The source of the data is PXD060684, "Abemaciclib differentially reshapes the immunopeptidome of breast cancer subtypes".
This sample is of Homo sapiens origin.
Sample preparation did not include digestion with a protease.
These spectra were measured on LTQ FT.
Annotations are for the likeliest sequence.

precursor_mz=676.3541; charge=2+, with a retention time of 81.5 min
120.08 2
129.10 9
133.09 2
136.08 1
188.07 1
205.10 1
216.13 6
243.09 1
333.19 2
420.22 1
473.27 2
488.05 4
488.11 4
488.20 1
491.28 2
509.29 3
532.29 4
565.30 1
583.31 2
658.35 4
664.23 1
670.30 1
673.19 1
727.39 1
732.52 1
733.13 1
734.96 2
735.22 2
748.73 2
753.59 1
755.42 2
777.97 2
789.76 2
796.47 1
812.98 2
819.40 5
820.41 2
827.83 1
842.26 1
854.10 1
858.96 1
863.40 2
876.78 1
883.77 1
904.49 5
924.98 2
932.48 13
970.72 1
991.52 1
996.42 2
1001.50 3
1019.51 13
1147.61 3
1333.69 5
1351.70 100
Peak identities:
F immonium: 120.08
y1: 205.10
y2: 333.19
y3: 420.22
b4: 532.29
b10-H2O^2: 565.30
b7: 819.40
y7: 820.41
a8: 904.49
b8: 932.48
a9: 991.52
b9-H2O: 1001.50
b9: 1019.51
b10: 1147.61
parent: 1351.70
Ranked matches:
1. RLFDEGTISKW, 0.99
Mods: none | Precursor mass error: +0.3 ppm | Share of listed intensity explained: 66% | Bonds covered: 5 of 10 | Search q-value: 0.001 | Protein match: Nucleotidyltransferase MB21D2 (MB21D2, Q8IYB1) | Position in protein: 151-161 | Residues the ladder does not order: R1-D4, E5-T7